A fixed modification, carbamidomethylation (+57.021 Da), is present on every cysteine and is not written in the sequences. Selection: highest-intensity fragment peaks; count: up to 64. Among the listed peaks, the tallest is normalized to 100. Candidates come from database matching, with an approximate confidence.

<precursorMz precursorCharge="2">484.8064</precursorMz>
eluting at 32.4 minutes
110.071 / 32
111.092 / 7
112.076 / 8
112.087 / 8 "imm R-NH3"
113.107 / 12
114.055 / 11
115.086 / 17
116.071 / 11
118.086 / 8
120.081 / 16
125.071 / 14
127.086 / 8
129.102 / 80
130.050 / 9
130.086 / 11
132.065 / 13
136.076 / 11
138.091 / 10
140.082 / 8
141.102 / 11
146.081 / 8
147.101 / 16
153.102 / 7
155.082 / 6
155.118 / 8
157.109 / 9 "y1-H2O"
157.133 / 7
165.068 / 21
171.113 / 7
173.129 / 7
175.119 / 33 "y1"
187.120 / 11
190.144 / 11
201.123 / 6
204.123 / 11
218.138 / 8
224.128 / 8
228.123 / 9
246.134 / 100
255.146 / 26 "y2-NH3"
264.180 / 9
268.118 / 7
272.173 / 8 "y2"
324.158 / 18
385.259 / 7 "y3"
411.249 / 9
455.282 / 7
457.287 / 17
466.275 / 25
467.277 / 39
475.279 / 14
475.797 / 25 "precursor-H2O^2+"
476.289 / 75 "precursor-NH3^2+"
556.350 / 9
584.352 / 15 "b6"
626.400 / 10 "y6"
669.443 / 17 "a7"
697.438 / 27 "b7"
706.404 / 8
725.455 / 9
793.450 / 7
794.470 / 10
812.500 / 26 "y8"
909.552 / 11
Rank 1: RSVAGLLPR
Confidence: 80%
Other candidates: RVSGALIRP (20%)

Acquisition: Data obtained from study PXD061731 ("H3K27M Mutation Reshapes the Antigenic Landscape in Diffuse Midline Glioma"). The sample was sourced from Homo sapiens. Conditions of this sample: strain: BT245; material: cells; genotype: H3K27M knockout (mutant H3F3A allele disrupted); health: diffuse midline glioma, H3K27-altered; treatment: untreated; medium: tumour stem medium; extract: HLA class I immunoprecipitation (W6/32). The samples were not digested with a protease. Which instrument and fragmentation? Orbitrap Exploris 480 and HCD.